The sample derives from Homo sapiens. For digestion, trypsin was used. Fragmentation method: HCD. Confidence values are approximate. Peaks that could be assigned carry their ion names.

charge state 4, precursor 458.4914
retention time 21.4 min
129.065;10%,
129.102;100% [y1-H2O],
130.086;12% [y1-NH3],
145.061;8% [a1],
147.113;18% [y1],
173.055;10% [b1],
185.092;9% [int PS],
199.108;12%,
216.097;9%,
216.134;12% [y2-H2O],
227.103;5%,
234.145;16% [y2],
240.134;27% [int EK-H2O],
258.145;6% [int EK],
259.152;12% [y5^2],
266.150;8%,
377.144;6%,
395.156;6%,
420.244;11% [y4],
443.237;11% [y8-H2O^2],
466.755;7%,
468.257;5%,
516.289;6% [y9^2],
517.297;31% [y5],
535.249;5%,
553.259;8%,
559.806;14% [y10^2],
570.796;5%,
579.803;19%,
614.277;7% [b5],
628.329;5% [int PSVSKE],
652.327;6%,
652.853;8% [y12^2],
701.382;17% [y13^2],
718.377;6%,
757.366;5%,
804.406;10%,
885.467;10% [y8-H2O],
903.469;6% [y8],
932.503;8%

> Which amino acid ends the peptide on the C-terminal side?
Residue: lysine (K).

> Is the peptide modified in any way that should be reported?
Yes, carbamylation on the N-terminus.

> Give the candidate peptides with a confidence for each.
(+43.01)-EEKPSVSKEEKPSVSK (99%)

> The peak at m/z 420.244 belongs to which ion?
The signal at m/z 420.244 corresponds to y4, namely the last 4 residues (SVSK), charge 1+.

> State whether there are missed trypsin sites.
Yes, 1: after K8.

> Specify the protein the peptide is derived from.
Band 4.1-like protein 2 (EPB41L2, O43491), residues 145 to 160.